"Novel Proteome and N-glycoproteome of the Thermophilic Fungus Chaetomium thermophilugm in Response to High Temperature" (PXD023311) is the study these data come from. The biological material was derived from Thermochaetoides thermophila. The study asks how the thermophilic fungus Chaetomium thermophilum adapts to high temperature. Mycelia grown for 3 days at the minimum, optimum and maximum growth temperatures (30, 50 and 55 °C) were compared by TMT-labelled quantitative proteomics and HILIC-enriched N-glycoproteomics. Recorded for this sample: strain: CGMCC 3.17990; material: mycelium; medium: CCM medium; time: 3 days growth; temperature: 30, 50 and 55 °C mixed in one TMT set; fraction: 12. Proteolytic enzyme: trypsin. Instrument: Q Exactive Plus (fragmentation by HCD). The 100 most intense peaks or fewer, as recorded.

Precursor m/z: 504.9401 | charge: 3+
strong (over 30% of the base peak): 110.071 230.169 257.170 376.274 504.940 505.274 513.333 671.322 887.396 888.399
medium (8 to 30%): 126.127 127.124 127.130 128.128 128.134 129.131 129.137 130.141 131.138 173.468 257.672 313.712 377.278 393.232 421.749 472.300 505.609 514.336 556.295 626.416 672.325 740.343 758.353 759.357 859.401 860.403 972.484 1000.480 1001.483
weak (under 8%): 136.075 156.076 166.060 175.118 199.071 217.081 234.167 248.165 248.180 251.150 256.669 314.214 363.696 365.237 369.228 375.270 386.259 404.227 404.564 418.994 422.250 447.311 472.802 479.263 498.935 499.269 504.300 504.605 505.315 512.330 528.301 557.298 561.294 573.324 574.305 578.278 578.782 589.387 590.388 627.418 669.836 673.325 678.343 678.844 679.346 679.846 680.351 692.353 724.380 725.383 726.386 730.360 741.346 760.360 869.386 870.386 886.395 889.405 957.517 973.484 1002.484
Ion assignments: 376.274 -> y1 | 513.333 -> y2 | 257.170 -> y2(2+) | 626.416 -> y3 | 313.712 -> y3(2+) | 421.749 -> y5(2+) | 957.517 -> y6 | 479.263 -> y6(2+) | 393.232 -> b1 | 556.295 -> b2 | 671.322 -> b3 | 758.353 -> b4 | 887.396 -> b5 | 1000.480 -> b6 | 369.228 -> y4-H2O(2+) | 740.343 -> b4-H2O | 869.386 -> b5-H2O | 365.237 -> a1 | 528.301 -> a2 | 730.360 -> a4 | 859.401 -> a5 | 972.484 -> a6 | 498.935 -> parent-H2O(3+) | 504.940 -> parent(3+) | 199.071 -> internal SE-H2O | 217.081 -> internal SE | 251.150 -> internal IH | 110.071 -> immonium H | 136.075 -> immonium Y | 230.169 -> intact tag | 126.127 -> reporter | 127.124 -> reporter | 127.130 -> reporter | 128.128 -> reporter | 128.134 -> reporter | 129.131 -> reporter | 129.137 -> reporter | 130.141 -> reporter | 131.138 -> reporter | 257.672 -> y2(2+) isotope | 314.214 -> y3(2+) isotope | 377.278 -> y1 isotope | 422.250 -> y5(2+) isotope | 499.269 -> parent-H2O(3+) isotope | 505.274 -> parent(3+) isotope | 505.609 -> parent(3+) 2nd isotope | 514.336 -> y2 isotope | 557.298 -> b2 isotope | 627.418 -> y3 isotope | 672.325 -> b3 isotope | 673.325 -> b3 2nd isotope | 741.346 -> b4-H2O isotope | 759.357 -> b4 isotope | 760.360 -> b4 2nd isotope | 860.403 -> a5 isotope | 870.386 -> b5-H2O isotope | 888.399 -> b5 isotope | 889.405 -> b5 2nd isotope | 973.484 -> a6 isotope | 1001.483 -> b6 isotope | 1002.484 -> b6 2nd isotope
Hits:
1. (+229.16)-YYN(+0.98)SEIHK(+229.16): confident
Chemical formula: C64[13C]8H107N13[15N]2O20 | Bond coverage: 7 of 7 | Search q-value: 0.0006 | Organism: Chaetomium thermophilum | Observed mass: 1511.798 Da